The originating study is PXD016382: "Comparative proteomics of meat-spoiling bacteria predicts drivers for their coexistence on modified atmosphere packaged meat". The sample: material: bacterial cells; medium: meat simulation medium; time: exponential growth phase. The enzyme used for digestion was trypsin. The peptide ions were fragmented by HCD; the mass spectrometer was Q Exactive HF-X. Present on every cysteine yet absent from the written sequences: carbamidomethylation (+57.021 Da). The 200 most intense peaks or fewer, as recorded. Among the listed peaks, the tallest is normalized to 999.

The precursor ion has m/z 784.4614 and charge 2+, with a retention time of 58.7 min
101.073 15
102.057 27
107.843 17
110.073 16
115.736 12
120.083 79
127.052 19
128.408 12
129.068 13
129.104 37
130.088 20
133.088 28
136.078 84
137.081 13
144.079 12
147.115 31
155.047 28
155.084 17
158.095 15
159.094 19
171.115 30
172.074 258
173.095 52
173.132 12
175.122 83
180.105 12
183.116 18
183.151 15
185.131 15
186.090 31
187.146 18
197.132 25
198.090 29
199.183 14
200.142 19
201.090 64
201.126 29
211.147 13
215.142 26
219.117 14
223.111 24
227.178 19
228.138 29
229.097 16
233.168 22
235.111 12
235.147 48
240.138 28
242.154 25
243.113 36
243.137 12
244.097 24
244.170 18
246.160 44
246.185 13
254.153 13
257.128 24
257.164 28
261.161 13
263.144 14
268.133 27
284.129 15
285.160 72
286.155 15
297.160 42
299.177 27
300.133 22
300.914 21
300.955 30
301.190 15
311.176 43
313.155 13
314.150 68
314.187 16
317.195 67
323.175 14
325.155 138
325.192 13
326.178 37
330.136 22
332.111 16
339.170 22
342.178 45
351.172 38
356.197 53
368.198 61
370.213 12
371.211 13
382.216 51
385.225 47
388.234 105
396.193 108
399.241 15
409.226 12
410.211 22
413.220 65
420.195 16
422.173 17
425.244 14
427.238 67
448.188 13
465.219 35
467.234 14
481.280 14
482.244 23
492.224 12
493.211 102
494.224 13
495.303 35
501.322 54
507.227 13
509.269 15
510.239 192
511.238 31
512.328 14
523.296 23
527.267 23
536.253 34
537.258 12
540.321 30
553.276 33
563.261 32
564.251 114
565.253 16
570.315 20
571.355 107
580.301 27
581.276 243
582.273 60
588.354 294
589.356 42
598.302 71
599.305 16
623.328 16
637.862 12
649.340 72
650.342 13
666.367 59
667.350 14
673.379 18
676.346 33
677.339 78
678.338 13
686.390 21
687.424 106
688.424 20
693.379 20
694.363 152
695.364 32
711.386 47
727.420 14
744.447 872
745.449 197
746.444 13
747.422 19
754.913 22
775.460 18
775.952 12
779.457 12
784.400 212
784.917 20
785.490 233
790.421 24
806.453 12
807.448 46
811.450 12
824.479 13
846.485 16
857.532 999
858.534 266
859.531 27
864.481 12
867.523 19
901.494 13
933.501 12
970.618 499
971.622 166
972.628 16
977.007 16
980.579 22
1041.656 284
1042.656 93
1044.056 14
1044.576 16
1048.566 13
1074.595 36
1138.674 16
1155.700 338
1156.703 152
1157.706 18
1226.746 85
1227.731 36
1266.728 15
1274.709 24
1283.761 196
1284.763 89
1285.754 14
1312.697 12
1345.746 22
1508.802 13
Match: GNLGANAILGVSIAAAR
Confidence: 0.99
PTMs: none
Elemental formula: C67H118N22O21
Monoisotopic mass: 1566.8842 Da
Precursor mass error: +15.3 ppm
Intensity explained: 67%
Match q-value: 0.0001
Organism: Brochothrix thermosphacta
Neutral mass: 1566.908 Da
Order not fixed by the main ion series: G1-N2
Fragment annotation: y1 175.122, y2 246.160, y3 317.195, y4 388.234, y5 501.322, y6 588.354, y7 687.424, y8 744.447, y9 857.532, y10 970.618, y11 1041.656, y12 1155.700, y13 1226.746, y14 1283.761, b2 172.074, b3 285.160, b4 342.178, b5 413.220, b6 527.267, b7 598.302, b8 711.386, b9 824.479, y1-NH3 158.095, y4-NH3 371.211, y8-NH3 727.420, y11-H2O^2 512.328, y12-NH3 1138.674, y14-NH3 1266.728, b2-NH3 155.047, b3-NH3 268.133, b4-NH3 325.155, b5-NH3 396.193, b6-NH3 510.239, b7-NH3 581.276, b8-H2O 693.379, b8-NH3 694.363, b9-NH3 807.448, a2 144.079, a3 257.164, a4 314.187, a5 385.225, parent-H2O^2 775.460, parent-NH3^2 775.952, int. GA-CO 101.073, int. GA 129.068, int. LG 171.115, int. SI-CO 173.132, int. SI-H2O 183.116, int. AI 185.131, int. AN 186.090, int. IL-CO 199.183, int. NL-CO 200.142, int. SI 201.126, int. IL 227.178, int. NL 228.138, int. LGA 242.154, int. GAN 243.113, int. ANA 257.128, int. NAI 299.177, int. GANA 314.150, int. NLGA 356.197, int. ANAI 370.213, b6-NH3 iso1 511.238, y6 iso1 589.356, b7 iso1 599.305, y7 iso1 688.424, b8-NH3 iso1 695.364, y8 iso1 745.449, y9 iso1 858.534, y9 iso2 859.531, y10 iso1 971.622, y10 iso2 972.628, y11 iso1 1042.656, y12 iso1 1156.703, y12 iso2 1157.706, y14 iso1 1284.763